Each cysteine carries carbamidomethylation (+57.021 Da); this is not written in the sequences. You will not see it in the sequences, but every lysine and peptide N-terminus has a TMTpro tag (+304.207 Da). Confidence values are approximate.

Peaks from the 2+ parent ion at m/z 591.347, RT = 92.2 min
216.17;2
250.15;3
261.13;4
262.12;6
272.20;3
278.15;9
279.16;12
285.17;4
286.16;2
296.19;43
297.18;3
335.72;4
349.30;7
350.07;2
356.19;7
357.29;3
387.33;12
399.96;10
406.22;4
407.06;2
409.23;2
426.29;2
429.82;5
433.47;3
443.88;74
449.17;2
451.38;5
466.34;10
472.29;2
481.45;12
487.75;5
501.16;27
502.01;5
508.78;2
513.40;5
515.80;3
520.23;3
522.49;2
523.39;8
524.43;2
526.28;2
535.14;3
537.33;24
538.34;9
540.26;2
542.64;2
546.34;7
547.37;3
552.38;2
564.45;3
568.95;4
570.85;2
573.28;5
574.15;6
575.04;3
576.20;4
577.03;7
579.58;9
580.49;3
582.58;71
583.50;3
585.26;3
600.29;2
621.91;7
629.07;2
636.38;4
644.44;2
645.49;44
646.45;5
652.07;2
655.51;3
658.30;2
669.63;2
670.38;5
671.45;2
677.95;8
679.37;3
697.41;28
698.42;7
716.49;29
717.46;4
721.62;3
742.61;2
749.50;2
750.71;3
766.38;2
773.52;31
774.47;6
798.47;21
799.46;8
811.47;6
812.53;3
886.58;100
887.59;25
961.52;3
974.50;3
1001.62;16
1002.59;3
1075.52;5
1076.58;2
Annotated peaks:
y2-H2O	278.15
y2-NH3	279.16
y2	296.19
y3	409.23
b1	433.47
y4	466.34
y5	537.33
y5 isotope	538.34
b2	546.34
b2 isotope	547.37
precursor-H2O++	582.58
y6	636.38
b3	645.49
b3 isotope	646.45
b4	716.49
b4 isotope	717.46
y7	749.50
b5	773.52
b5 isotope	774.47
b6	886.58
b6 isotope	887.59
Leading candidate: QLVAGINY
Est. probability: 99%
Chemical formula: C48[13C]7H89N11[15N]2O15 | Theoretical neutral mass: 1180.6777 Da | Intensity explained: 49% | Bond coverage: 6 of 7 | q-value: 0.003 | Protein: Cystatin-C (Cst3, P14841) | Stretches of unproven order: N7-Y8

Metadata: organism=Rattus norvegicus. Sample conditions: material: neurointermediate lobe of pituitary; strain: Sprague Dawley; fraction: 12. For digestion, trypsin was used. How were the spectra acquired? On Orbitrap Fusion Lumos, using CID. The fragment scans are low resolution (about ±0.5 m/z).